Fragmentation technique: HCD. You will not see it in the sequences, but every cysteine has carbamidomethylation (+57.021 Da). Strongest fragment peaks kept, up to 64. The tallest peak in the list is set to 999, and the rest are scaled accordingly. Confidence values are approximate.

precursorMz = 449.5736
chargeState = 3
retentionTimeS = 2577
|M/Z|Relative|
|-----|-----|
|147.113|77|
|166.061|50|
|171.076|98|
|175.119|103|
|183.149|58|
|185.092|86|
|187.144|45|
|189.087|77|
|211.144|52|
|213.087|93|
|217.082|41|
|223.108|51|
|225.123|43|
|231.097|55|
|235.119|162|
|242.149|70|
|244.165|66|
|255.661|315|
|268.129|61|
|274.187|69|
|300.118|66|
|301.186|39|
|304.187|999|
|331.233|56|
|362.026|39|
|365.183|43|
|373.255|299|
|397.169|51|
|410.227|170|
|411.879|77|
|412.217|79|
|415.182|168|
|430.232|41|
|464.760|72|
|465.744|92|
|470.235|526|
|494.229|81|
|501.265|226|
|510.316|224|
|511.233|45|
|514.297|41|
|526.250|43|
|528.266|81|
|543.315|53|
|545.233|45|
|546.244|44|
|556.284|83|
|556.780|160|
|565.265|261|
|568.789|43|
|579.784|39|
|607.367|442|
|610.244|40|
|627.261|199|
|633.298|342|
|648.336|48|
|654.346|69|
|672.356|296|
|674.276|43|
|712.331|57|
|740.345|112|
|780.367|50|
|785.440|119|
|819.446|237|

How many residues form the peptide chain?
The peptide is 12 residues long.

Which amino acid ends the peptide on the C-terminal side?
Arginine, written R.

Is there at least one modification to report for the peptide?
No, nothing to report.

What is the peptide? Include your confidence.
LPSTEPDPHVVR
Probability correct: 99%

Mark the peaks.
- 171.076: ST-18 internal
- 175.119: y1
- 183.149: a2
- 185.092: PS internal
- 189.087: ST internal
- 211.144: b2
- 213.087: PD internal
- 231.097: TE internal
- 235.119: PH internal
- 255.661: y4^2
- 274.187: y2
- 304.187: y5^2
- 373.255: y3
- 410.227: y7^2
- 411.879: y11^3
- 412.217: y11^3 isotope
- 415.182: PSTE internal
- 465.744: y8-18^2
- 510.316: y4
- 528.266: b5
- 568.789: y10^2
- 607.367: y5
- 627.261: PSTEPD internal
- 740.345: b7
- 819.446: y7